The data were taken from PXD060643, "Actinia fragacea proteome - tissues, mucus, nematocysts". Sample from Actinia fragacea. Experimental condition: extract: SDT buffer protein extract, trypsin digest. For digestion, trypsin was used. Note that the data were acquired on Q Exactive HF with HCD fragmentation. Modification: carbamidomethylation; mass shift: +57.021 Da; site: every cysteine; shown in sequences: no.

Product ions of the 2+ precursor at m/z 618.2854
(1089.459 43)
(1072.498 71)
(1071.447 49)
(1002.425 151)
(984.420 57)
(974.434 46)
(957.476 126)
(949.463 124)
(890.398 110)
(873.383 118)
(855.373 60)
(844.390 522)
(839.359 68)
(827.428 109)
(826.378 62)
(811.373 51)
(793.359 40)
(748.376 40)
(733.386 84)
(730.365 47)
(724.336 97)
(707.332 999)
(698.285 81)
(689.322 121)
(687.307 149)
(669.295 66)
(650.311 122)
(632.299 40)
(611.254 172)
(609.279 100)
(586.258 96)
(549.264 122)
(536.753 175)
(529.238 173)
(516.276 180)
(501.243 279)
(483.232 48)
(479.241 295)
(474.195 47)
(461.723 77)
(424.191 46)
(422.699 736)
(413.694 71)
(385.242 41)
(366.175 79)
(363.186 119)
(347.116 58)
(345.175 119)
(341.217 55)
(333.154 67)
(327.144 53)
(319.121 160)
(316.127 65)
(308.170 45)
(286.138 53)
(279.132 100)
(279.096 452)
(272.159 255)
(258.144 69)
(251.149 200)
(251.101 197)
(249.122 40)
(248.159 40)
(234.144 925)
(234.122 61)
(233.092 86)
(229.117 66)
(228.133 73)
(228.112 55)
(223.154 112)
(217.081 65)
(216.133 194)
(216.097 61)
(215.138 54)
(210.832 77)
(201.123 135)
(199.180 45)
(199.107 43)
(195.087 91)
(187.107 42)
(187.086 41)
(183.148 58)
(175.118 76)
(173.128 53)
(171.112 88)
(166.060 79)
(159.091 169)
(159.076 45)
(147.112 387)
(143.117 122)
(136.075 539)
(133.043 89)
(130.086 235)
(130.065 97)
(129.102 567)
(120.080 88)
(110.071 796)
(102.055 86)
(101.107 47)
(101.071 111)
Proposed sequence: YDLHGTWESK
ID confidence: very high, 99%
Modifications: none | Monoisotopic mass: 1234.5619 Da | Error: -4.5 ppm | Intensity explained: 73% | Bonds covered: 9 of 9 | Precursor neutral mass: 1234.556 Da | Termini: one end was not made by the enzyme | Stretches of unproven order: none
Interpreted peaks: y1 +K 147.112, y2 +S 234.144, y3 +E 363.186, y4 +W 549.264, y5 +T 650.311, y6 +G 707.332, y7 +H 844.390, y7^2 422.699, y8 +L 957.476, y8^2 479.241, y9 +D 1072.498, y9^2 536.753, b2 +YD 279.096, b4 +LH 529.238, b5 +G 586.258, b6 +T 687.307, b7 +W 873.383, b8 +E 1002.425, b9 +S 1089.459, y1-18 129.102, y1-17 130.086, y2-18 216.133, y3-18 345.175, y5-18 632.299, y6-18 689.322, y7-18 826.378, y7-18^2 413.694, b6-18 669.295, b7-18 855.373, b8-18 984.420, b9-18 1071.447, a2 251.101, a4 501.243, a8 974.434, precursor-18^2 609.279, internal GT 159.076, internal HG 195.087, internal DL-28 201.123, internal ES 217.081, internal LH-28 223.154, internal DL 229.117, internal LH 251.149, internal LHG 308.170, internal WE 316.127, internal DLH 366.175, internal GTWE 474.195, imm(K) 101.107, imm(E) 102.055, imm(H) 110.071, imm(Y) 136.075, imm(W) 159.091